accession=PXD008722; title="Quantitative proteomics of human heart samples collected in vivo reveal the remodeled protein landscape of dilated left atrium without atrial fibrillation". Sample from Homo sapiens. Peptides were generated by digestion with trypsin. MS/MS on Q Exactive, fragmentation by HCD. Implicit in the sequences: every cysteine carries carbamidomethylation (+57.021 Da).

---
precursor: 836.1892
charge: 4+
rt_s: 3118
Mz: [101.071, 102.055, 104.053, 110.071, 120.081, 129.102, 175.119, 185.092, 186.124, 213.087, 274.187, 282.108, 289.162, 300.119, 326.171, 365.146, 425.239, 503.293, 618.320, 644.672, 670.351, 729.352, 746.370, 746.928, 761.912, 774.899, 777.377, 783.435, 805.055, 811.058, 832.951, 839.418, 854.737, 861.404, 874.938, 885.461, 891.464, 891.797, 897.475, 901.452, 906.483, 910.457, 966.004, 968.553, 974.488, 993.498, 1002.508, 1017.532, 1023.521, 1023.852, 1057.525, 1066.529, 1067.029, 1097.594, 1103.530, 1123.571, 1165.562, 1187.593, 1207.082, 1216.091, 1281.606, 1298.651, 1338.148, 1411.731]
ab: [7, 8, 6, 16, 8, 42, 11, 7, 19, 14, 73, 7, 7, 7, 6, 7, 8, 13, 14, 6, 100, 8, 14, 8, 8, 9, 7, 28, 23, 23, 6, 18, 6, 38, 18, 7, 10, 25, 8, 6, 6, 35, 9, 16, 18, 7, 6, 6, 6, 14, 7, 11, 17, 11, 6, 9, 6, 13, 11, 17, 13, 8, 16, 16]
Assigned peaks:
immonium Q 101.071
a(1) 102.055
immonium H 110.071
immonium F 120.081
y(1) 175.119
internal PS 185.092
internal GK 186.124
internal PD 213.087
y(2) 274.187
internal SPD-H2O 282.108
internal SPD 300.119
y(6) 670.351
y(14) 2+ 761.912
b(14) 2+ 774.899
y(7) 783.435
y(16) 2+ 832.951
b(15) 2+ 839.418
b(16) 2+ 874.938
b(25) 3+ 891.464
b(25) 3+ 13C 891.797
y(17) 2+ 897.475
b(17)-H2O 2+ 901.452
b(8) 906.483
b(17) 2+ 910.457
y(18) 2+ 966.004
y(9) 968.553
b(19)-H2O 2+ 993.498
b(19) 2+ 1002.508
b(29) 3+ 1023.521
b(29) 3+ 13C 1023.852
b(20)-H2O 2+ 1057.525
b(20) 2+ 1066.529
b(20) 2+ 13C 1067.029
y(10) 1097.594
b(22) 2+ 1187.593
b(12) 1298.651
b(13) 1411.731
Ranked matches:
1. ERPQPVQAFSSALHEAAPSQLEGKLPSPDVR, probability 99%
Chemical formula: C146H233N43O47 | Calculated mass: 3340.7164 Da | Precursor mass error: +3.4 ppm | Bonds covered: 15 of 30 | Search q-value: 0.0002 | Protein: Uncharacterized protein C1orf198 (C1orf198, Q9H425) | Species: Homo sapiens | Order not fixed by the main ion series: E1-A8, F9-A12, P18-S19, G23-K24, P26-D29